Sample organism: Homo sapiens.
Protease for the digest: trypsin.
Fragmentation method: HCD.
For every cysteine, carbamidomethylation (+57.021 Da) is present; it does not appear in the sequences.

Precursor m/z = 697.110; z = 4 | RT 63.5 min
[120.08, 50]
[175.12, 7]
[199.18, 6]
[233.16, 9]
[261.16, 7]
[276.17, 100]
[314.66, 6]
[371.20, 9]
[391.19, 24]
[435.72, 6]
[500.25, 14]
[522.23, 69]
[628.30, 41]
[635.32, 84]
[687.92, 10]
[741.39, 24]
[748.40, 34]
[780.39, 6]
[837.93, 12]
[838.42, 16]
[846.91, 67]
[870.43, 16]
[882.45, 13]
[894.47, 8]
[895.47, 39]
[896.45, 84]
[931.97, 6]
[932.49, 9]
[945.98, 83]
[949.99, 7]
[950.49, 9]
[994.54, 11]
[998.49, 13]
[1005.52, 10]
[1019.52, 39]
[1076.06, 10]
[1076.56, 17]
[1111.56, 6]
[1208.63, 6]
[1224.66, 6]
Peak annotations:
ion	m/z
y1 +R	175.12
y2 +T	276.17
y3 +D	391.19
y4 +M	522.23
y5 +L	635.32
y6 +L	748.40
y7 +F	895.47
y8 +V	994.54
y10 +DV	1208.63
y14^2	837.93
y15^2 +L	894.47
b4	500.25
b5 +Q	628.30
b5^2	314.66
b6 +L	741.39
b7 +E	870.43
b7^2	435.72
b8 +Q	998.49
b9 +L	1111.56
b10 +I	1224.66
b14^2	846.91
b15^2 +V	896.45
b16^2 +V	945.98
b17^2 +F	1019.52
b18^2 +L	1076.06
y16-17^2	949.99
b13-18^2	780.39
FL-28 internal	233.16
FL internal	261.16
imm. F	120.08
y16-17^2 13C	950.49
b18^2 13C	1076.56
Peptide: RDVEQLEQLIESHDVVFLLMDTR
Confidence: very high, 99%
Modified residues: none
Intensity explained: 92%
Source protein: Ubiquitin-like modifier-activating enzyme ATG7 (ATG7, O95352)
Location: 456-478
Species: Homo sapiens
Order not fixed by the main ion series: R1-E4, E11-H13